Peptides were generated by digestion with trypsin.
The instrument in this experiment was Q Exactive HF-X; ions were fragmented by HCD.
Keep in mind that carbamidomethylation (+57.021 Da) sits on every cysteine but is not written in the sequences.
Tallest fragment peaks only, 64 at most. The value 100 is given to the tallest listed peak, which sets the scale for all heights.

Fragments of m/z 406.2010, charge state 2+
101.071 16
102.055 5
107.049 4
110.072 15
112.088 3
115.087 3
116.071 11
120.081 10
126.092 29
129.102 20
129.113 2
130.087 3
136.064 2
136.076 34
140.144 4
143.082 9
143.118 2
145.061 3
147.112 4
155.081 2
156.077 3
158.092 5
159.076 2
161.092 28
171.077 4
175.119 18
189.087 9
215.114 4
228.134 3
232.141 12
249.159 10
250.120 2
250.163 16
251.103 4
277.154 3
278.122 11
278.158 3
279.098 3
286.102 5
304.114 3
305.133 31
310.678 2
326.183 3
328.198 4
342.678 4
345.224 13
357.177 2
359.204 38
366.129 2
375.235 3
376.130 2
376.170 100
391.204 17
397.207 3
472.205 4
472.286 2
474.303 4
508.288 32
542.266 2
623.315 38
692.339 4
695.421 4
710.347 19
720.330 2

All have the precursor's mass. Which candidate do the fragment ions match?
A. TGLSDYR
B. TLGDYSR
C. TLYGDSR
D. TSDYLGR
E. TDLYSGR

Pick D, TSDYLGR. Series b and y, matched ions: 3 for A, 2 for B, 2 for C, 8 for D and 3 for E.

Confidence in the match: 99%
Labelled peaks: 112.088 imm R-17, 129.113 imm R, 136.076 imm Y, 158.092 y(1)-17, 161.092 a(2), 171.077 b(2)-18, 175.119 y(1), 189.087 b(2), 215.114 y(2)-17, 232.141 y(2), 286.102 b(3)-18, 304.114 b(3), 328.198 y(3)-17, 345.224 y(3), 366.129 internal SDY, 508.288 y(4), 623.315 y(5), 692.339 y(6)-18, 710.347 y(6)